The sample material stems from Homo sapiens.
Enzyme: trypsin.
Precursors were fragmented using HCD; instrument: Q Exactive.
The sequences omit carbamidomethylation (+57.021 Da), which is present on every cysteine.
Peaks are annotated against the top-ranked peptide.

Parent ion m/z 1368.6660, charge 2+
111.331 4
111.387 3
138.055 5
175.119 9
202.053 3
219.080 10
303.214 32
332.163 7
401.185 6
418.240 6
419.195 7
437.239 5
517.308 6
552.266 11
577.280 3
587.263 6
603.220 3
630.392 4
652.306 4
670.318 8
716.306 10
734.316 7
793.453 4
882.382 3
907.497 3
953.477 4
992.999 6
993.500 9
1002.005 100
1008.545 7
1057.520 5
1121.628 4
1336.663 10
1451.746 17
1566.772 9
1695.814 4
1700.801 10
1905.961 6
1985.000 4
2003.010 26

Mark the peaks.
  1002.005 y18 2+
  303.214 y2
  2003.010 y18
  1451.746 y13
  552.266 internal PPLED
  716.306 b6-H2O
  219.080 b2
  1336.663 parent-CH4SO 2+
  993.500 y18-NH3 2+
  175.119 y1
  1566.772 y14
  670.318 b6-CH4SO
  419.195 b4
  1008.545 y8
  332.163 b3
  734.316 b6
  418.240 y3
  992.999 y18-H2O 2+
  587.263 b5-H2O
  1905.961 y17
  517.308 y4
  401.185 b4-H2O
  437.239 internal EPPL
  1057.520 y19-H2O 2+
  953.477 y17 2+
  630.392 y5
  1695.814 y15
  1121.628 y9
  793.453 y6
  1985.000 y18-H2O
  907.497 y7

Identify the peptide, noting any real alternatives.
AM[Oxidation]LSWEPPLEDGGSEITNYIVDKR
Posterior probability: 99%

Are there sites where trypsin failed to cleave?
Missed cleavages: 1; C-terminal to K23.

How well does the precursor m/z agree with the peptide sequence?
The calculated m/z comes out at 1368.6629, for an error of +2.3 ppm.

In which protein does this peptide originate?
Titin (TTN, Q8WZ42), residues 20332 to 20355.

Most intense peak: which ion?
m/z 1002.005 is assigned as y18 2+, that is, the last 18 residues (PPLEDGGSEITNYIVDKR), charge 2+.